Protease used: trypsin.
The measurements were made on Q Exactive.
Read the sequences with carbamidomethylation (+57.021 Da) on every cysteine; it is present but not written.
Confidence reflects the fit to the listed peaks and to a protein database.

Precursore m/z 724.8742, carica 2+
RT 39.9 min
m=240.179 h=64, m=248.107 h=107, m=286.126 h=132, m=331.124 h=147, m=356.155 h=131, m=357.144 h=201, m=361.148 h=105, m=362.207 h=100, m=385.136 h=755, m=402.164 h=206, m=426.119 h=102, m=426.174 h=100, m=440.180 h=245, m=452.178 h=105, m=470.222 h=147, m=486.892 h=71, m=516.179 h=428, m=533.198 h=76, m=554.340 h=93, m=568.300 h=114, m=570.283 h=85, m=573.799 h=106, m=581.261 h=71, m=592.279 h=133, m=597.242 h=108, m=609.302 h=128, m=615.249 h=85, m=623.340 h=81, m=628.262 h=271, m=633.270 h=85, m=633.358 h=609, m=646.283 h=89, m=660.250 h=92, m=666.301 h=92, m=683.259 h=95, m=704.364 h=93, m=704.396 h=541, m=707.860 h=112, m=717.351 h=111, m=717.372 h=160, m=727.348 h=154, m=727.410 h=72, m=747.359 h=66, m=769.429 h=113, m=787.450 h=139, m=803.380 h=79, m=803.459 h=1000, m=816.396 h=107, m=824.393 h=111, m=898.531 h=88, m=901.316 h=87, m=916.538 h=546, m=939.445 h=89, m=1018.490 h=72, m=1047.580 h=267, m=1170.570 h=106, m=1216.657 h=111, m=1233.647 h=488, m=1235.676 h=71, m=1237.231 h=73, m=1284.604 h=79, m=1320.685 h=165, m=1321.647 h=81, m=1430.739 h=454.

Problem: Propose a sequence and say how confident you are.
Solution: QSDAMIVAGTLTNK (confident, 99%)

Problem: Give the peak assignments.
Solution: 803.46 (y8) | 385.14 (b4-NH3) | 633.36 (y6) | 916.54 (y9) | 704.40 (y7) | 1233.65 (y12) | 516.18 (b5-NH3) | 1047.58 (y10) | 402.16 (b4) | 1320.69 (y13) | 727.35 (b7-H2O) | 331.12 (b3) | 816.40 (b8) | 1170.57 (b12-H2O) | 362.21 (y3) | 646.28 (b6) | 898.53 (y9-H2O) | 1284.60 (b13-H2O) | 533.20 (b5)